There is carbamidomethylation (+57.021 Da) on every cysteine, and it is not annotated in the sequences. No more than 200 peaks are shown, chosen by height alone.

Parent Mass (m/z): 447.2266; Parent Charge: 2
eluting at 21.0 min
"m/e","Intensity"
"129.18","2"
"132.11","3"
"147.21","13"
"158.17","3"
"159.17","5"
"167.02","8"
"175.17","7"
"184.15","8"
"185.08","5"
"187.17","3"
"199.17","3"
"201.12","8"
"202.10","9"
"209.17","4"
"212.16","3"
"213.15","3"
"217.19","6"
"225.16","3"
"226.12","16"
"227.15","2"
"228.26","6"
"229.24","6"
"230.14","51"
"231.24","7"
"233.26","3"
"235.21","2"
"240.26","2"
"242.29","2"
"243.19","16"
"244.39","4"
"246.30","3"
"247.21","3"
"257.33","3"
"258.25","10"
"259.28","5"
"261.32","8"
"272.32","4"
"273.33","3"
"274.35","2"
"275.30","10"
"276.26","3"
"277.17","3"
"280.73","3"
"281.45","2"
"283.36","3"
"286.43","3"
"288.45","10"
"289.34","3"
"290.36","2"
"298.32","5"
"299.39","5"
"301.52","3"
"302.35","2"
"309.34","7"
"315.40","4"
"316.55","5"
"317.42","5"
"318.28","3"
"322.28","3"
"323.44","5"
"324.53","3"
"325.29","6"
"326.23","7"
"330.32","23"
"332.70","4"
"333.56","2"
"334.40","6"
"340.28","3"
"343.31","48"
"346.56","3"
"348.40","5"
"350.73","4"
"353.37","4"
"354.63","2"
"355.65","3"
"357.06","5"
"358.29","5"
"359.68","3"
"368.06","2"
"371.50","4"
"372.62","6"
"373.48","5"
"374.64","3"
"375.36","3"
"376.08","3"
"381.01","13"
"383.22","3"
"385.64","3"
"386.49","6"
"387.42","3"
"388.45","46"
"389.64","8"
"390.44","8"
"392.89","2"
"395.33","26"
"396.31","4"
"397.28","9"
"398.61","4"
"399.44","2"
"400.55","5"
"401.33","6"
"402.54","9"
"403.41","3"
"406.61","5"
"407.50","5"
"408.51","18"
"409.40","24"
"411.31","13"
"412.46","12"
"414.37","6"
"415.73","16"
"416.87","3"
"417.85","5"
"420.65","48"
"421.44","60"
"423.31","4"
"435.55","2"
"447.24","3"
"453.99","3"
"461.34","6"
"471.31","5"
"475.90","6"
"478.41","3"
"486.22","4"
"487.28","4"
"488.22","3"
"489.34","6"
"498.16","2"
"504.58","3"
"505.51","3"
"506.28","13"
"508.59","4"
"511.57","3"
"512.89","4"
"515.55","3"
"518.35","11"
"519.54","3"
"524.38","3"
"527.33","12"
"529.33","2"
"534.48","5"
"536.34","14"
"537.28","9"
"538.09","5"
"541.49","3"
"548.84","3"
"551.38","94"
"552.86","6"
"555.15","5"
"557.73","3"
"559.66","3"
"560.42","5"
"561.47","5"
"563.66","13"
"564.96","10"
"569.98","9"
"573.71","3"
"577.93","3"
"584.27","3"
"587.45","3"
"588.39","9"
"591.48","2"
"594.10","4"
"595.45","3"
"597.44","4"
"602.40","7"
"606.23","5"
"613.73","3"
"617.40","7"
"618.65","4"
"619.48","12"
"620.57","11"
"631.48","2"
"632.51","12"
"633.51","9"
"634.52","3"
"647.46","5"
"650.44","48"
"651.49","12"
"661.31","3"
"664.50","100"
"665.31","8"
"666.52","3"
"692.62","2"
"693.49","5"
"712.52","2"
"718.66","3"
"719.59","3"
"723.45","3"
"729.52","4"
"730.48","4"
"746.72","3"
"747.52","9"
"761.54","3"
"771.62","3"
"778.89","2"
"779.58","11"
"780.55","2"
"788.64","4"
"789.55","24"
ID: NDLYIQK, probability 0.99
Chemical formula: C40H64N10O13
Monoisotopic mass: 892.4654 Da
Mass error: -29.9 ppm
Bond coverage: 6 of 6
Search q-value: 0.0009
Taxon: Homo sapiens
Observed mass: 892.439 Da
Order taken from the database: none
Ion assignments: y5 = 664.50 | y4 = 551.38 | b2 = 230.14 | b3 = 343.31 | y3 = 388.45 | y1 = 147.21 | b4 = 506.28 | b5 = 619.48 | y6 = 779.58 | y2-NH3 = 258.25 | y2 = 275.30 | a2 = 202.10 | b6 = 747.52 | y3 iso1 = 389.64 | y5 iso1 = 665.31 | b3-NH3 = 326.23 | b2-NH3 = 213.15 | b2-H2O = 212.16 | y6 iso1 = 780.55

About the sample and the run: The sample comes from Homo sapiens. Experimental condition: material: cerebrospinal fluid; clinical group: pneumococcal meningitis; time: hospital admission, before antibiotics. Digest: trypsin. Mass spectrometer LTQ Orbitrap, fragmentation CID. MS2 resolution: low (0.5 m/z tolerance).